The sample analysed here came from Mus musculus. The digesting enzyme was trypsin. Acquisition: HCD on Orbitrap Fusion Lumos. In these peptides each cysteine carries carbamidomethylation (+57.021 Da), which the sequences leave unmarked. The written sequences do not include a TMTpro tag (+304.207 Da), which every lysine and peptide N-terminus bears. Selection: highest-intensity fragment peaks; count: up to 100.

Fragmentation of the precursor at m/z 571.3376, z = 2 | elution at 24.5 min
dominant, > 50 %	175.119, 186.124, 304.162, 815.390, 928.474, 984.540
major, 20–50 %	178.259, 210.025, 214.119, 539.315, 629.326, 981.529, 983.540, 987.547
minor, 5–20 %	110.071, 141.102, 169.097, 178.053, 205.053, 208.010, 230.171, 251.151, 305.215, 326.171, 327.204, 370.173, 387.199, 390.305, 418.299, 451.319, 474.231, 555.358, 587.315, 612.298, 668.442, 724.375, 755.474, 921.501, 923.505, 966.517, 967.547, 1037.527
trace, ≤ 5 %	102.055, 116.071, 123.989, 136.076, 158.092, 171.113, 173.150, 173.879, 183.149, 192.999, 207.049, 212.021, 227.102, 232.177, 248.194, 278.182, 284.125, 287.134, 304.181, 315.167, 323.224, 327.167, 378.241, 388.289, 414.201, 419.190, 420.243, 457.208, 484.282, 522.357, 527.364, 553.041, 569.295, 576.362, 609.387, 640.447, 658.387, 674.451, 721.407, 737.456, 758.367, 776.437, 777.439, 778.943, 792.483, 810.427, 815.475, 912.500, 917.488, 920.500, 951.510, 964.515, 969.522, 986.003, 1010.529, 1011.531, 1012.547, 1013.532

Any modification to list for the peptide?
No.

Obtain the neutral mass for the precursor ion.
With 1.00728 as the proton mass, (m/z − 1.00728) × 2 = 1140.661 Da.

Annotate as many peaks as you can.
175.12 = y1 | 387.20 = y3 | 474.23 = y4 | 587.32 = y5 | 724.38 = y6 | 418.30 = b1 | 555.36 = b2 | 668.44 = b3 | 755.47 = b4 | 378.24 = b4^2 | 967.55 = b6 | 484.28 = b6^2 | 158.09 = y1-NH3 | 370.17 = y3-NH3 | 457.21 = y4-NH3 | 390.31 = a1 | 527.36 = a2 | 640.45 = a3 | 110.07 = imm(H) | 305.22 = cleaved tag

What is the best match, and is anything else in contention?
LHISPDR (probable, 95%)

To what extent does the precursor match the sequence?
Expected m/z 571.3361; deviation +2.7 ppm.